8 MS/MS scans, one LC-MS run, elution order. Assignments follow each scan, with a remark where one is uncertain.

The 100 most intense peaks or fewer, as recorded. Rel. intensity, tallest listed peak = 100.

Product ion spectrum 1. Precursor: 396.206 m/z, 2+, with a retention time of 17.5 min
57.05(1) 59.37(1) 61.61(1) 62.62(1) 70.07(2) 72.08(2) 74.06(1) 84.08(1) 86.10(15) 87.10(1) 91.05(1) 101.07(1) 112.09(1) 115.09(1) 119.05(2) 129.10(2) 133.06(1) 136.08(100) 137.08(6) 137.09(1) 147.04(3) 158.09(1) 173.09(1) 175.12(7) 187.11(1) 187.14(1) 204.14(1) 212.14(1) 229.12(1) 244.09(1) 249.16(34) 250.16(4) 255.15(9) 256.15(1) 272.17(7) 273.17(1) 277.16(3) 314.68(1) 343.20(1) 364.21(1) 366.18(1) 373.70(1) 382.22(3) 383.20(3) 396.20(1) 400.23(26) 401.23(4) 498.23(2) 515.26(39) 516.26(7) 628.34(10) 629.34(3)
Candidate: none found

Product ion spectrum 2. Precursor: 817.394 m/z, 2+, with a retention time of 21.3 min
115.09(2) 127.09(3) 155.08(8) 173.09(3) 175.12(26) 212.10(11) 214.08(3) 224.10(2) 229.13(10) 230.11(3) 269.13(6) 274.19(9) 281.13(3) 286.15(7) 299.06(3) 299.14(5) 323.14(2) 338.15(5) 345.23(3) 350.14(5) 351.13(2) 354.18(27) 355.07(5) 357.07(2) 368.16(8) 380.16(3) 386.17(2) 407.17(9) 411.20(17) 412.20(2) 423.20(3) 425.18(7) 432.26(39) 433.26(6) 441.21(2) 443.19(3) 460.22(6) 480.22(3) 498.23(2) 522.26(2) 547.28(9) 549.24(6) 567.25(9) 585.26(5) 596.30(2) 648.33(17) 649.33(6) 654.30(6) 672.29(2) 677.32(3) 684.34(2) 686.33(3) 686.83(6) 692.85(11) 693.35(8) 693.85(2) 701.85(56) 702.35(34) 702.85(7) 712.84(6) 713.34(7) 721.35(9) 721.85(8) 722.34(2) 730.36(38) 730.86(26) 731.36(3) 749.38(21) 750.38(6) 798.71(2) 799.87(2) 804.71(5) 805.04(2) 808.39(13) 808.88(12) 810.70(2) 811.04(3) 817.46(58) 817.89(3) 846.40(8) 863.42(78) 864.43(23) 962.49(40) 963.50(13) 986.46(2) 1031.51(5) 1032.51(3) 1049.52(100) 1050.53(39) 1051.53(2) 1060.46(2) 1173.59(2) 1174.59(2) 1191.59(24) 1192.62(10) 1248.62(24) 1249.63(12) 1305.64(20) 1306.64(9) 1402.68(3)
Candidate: none found

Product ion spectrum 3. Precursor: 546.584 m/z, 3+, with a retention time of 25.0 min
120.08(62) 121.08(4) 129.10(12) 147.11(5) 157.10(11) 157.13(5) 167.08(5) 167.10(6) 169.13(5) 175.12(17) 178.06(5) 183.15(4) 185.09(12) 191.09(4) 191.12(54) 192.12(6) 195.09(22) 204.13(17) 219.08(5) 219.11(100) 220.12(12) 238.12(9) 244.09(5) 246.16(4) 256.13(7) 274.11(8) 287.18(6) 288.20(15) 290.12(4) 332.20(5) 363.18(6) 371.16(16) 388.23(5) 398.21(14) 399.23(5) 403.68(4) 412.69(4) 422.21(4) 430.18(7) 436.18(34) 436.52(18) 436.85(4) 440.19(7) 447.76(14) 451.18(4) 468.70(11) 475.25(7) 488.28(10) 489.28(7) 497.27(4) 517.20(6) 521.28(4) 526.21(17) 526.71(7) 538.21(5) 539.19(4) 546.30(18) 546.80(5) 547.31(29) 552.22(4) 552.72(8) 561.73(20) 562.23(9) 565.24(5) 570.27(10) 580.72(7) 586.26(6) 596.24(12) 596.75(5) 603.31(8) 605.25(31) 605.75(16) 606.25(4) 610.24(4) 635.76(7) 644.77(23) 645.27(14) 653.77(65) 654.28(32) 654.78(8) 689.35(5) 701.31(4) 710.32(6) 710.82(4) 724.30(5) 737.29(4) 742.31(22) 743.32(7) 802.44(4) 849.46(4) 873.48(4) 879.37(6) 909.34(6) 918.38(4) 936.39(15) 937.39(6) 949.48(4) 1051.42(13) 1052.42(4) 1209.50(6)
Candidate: none found

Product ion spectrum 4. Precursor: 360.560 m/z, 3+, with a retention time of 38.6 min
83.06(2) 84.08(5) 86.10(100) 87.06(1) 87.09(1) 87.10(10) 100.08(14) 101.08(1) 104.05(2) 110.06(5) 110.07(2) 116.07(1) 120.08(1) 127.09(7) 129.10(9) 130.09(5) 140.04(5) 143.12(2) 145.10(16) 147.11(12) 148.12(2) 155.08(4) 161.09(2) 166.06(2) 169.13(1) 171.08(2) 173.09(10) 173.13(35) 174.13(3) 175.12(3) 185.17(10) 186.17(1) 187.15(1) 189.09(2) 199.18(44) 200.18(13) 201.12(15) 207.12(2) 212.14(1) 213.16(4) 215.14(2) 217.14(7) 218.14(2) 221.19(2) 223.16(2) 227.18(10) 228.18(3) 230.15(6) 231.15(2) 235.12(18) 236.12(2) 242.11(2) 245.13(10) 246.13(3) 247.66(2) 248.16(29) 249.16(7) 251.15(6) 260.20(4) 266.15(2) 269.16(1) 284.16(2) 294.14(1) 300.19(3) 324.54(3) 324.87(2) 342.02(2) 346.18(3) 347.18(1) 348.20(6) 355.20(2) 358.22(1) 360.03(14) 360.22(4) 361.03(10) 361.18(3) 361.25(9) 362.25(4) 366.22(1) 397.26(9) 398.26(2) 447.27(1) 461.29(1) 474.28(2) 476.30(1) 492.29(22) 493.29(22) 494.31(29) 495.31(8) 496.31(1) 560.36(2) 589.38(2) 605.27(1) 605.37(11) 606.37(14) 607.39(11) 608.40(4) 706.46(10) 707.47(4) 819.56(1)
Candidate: unassigned

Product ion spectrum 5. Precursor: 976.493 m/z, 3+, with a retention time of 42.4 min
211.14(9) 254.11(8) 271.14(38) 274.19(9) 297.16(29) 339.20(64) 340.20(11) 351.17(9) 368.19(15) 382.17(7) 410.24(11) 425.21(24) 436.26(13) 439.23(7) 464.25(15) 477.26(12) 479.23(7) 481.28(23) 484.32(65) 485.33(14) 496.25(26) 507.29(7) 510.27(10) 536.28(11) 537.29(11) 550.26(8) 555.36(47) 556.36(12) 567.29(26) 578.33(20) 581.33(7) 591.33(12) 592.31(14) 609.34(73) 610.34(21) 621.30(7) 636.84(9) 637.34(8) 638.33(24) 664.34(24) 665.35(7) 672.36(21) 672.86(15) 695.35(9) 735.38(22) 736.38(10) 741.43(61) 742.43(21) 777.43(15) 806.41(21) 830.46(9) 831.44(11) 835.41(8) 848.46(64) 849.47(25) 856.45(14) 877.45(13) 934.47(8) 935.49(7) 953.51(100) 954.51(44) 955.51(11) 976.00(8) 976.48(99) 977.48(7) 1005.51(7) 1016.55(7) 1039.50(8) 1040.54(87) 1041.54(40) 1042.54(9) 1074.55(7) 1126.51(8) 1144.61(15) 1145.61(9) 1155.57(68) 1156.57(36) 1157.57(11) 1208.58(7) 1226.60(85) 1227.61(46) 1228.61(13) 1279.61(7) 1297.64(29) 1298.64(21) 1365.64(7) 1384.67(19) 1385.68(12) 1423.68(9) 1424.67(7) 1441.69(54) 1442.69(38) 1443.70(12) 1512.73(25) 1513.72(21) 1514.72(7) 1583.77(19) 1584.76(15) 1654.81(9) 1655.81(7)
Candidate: unknown

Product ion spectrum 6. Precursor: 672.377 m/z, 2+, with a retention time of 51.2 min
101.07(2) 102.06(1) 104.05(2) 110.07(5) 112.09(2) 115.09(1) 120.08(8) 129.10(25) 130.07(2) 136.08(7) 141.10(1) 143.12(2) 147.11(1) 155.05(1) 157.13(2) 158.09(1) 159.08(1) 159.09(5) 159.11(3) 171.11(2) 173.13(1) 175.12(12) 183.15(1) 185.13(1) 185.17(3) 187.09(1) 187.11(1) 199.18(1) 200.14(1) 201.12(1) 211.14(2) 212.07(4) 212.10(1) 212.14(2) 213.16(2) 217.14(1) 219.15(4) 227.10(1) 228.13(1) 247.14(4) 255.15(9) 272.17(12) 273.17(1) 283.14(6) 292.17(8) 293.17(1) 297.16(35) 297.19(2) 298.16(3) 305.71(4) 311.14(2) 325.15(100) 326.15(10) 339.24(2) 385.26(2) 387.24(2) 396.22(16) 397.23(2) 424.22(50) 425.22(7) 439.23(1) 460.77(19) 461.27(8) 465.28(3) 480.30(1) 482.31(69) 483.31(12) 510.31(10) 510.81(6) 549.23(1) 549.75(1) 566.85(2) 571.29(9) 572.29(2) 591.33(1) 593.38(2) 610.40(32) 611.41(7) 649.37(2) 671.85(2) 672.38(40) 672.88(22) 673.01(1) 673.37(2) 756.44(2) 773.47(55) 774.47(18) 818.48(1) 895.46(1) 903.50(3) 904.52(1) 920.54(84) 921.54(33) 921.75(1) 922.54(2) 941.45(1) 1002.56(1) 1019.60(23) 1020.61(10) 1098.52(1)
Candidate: not identified

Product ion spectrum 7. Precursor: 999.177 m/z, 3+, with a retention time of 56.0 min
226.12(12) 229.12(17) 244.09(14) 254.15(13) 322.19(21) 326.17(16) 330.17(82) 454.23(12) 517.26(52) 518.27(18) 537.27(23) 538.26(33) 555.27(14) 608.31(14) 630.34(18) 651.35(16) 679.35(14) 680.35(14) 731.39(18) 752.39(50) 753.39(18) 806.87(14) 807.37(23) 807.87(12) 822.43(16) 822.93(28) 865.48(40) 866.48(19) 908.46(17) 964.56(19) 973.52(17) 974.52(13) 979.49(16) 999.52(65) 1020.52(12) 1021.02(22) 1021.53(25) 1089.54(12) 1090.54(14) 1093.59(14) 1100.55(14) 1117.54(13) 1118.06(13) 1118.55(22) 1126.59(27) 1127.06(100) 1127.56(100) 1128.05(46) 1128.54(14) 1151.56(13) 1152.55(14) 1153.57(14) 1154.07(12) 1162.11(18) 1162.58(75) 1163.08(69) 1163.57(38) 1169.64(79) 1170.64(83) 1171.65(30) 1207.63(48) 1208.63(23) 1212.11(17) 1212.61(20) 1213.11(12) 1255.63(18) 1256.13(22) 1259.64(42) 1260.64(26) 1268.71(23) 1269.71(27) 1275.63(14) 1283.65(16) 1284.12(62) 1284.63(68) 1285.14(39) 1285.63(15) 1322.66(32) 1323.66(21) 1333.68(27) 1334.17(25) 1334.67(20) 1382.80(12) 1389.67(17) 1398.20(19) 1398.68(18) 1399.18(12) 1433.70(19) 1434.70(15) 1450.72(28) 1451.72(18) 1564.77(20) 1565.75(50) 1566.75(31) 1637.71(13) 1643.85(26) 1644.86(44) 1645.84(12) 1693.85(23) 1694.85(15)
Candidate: not identified
Seems to contain ions of: SHQLAAASAAAGDFANEIVPVEITLPDGTK (3+), giving y5 517.26, b6 608.31, b7 679.35, y7 731.39, b10 908.46, y9 973.52, b11 979.49, y11 1169.64, y12 1268.71

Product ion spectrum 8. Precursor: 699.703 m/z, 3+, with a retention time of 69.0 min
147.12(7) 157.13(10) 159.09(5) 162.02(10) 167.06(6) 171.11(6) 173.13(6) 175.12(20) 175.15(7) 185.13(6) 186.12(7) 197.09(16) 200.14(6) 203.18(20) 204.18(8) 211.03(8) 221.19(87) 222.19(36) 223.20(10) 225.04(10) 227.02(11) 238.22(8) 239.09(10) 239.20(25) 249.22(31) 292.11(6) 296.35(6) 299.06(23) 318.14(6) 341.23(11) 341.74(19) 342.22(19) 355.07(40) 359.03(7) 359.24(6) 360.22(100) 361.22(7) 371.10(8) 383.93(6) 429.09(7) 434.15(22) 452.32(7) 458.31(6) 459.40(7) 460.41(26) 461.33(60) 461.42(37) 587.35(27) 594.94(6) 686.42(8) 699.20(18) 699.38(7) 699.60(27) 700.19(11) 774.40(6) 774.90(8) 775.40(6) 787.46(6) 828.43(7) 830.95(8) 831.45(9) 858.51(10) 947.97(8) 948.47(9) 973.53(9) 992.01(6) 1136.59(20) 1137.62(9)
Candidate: none found

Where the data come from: Sampled organism(s): Frankia alni ACN14a. Proteins briefly run into SDS-PAGE, excised as a single band, trypsin-digested; peptides analysed by nanoLC-MS/MS on a Q Exactive HF. Recorded for this sample: strain: ACN14a. The protease used was trypsin.